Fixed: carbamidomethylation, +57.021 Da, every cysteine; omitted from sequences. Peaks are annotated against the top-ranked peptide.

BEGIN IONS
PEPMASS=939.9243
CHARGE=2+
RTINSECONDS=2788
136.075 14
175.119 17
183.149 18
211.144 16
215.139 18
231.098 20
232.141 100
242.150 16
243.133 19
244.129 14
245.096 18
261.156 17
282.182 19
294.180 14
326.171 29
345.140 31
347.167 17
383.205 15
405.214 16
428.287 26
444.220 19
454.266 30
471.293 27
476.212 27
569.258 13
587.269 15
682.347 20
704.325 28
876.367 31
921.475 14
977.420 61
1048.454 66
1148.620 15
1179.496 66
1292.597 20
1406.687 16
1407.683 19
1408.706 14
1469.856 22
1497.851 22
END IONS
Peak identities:
  175.119 y1 +R
  232.141 y2 +G
  347.167 y3 +D
  476.212 y4 +Q[Deamidated]
  704.325 y6 +LD
  876.367 y8 +GD
  977.420 y9 +T
  1048.454 y10 +A
  1179.496 y11 +M
  243.133 b2 +EI
  587.269 b5 +TEN
  326.171 b3-18
  569.258 b5-18
  682.347 b6-18
  215.139 a2
  231.098 internal-TE
  345.140 internal-TEN
Top hit: EITENLMATGDLDQ[Deamidated]DGR - 99%
Formula: C75H123N21O33S | Calculated monoisotopic mass: 1877.8313 Da | Precursor mass error: +1.5 ppm | Explained intensity: 58% | Bond coverage: 11 of 16 | Protein match: Plastin-2 (LCP1, P13796) | Protein positions: 52-68 | Protein's organism: Homo sapiens | Observed mass: 1877.834 Da | Residues whose order the peaks leave open: E1-I2, T3-N5, G10-D11, L12-D13

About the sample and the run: The origin of the sample is Homo sapiens. Experimental condition: clinical group: histologically normal; time: adult; material: monocytes; extract: basic reversed-phase peptide fractionation; method: basic reversed-phase fractionation, LTQ Orbitrap Elite; fraction: 26. Cleaved with trypsin. Fragmentation by HCD.